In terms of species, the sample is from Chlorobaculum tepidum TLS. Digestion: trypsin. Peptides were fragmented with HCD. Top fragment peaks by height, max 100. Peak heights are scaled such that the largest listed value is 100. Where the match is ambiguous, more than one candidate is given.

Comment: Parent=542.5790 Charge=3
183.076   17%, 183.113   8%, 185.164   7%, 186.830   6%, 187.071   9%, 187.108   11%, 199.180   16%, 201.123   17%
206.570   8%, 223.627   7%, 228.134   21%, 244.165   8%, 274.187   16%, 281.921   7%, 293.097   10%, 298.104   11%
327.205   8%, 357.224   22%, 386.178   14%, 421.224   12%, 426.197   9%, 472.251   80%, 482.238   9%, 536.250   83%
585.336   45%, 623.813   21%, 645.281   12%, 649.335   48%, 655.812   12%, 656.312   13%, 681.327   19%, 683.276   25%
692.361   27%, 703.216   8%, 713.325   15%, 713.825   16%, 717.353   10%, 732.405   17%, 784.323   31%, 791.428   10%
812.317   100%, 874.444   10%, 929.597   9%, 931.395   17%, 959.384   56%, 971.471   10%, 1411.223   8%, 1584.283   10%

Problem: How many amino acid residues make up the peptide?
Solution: 13 residues long.

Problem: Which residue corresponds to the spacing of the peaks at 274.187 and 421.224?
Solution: Here the gap is 147.037, a match for methionine (M) with oxidation with its residue mass of 147.035.

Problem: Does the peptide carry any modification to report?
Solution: Yes. What should be reported: oxidation on M11.

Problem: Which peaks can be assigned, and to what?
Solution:
ion	m/z
b2-H2O	183.08
internal AD	187.07
y2	274.19
b3-H2O	298.10
y3-CH4SO	357.22
internal DNR	386.18
y3	421.22
y4-CH4SO	472.25
y4	536.25
y5-CH4SO	585.34
y10-CH4SO²⁺	623.81
y5	649.34
y10²⁺	655.81
y10²⁺ 13C	656.31
y11-CH4SO²⁺	681.33
b6-H2O	683.28
y11²⁺	713.33
y11²⁺ 13C	713.83
y6-CH4SO	732.41
b7-H2O	812.32
b8-H2O	959.38

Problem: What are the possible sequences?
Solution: EADNRDEFIDM(ox)VR
ID confidence: near certain
Alternatives: n/a

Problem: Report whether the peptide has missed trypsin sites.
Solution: After R5; 1 in total.